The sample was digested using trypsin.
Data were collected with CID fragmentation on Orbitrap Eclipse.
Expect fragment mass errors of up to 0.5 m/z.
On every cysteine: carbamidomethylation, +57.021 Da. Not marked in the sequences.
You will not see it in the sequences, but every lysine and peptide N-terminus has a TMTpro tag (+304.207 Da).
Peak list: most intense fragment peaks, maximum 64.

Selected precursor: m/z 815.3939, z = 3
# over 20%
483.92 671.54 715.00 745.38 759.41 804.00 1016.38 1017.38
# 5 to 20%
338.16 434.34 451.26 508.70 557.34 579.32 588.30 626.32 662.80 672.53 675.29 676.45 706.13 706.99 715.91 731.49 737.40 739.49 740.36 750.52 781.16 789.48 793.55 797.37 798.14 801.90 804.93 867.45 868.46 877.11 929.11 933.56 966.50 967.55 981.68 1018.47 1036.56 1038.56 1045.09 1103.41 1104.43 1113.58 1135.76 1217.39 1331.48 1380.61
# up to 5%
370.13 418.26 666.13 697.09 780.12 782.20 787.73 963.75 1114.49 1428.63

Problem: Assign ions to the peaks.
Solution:
ion	m/z
y2	338.16
y4	588.30
y5	675.29
y8	1016.38
y8^2	508.70
y9	1103.41
y10	1217.39
y11	1331.48
y13^2	789.48
b3	626.32
b4	739.49
b5	867.45
b5^2	434.34
b6	966.50
b6^2	483.92
b7	1113.58
b7^2	557.34
b9^2	671.54
b10	1428.63
b10^2	715.00
b14^2	929.11
b17^2	1135.76
b10-H2O^2	706.13
b16-H2O^2	1045.09
a2	451.26
y5 M+1	676.45
b4 M+1	740.36
b5 M+1	868.46
b6 M+1	967.55
y8 M+1	1017.38
y9 M+1	1104.43
b7 M+1	1114.49

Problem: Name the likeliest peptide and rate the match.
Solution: SSFLQVFNNSPDESSYYR
Confidence: 99%

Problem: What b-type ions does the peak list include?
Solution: b3, b4, b5, b6, b7, b9, b10, b14 and b17.

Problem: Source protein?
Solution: Protein transport protein Sec23A (SEC23A, Q15436), residues 587 to 604.

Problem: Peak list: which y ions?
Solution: y2, y4, y5, y8, y9, y10, y11 and y13.

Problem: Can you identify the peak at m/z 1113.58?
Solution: The ion observed at m/z 1113.58 is b7. It represents the first 7 residues (SSFLQVF), charge 1+.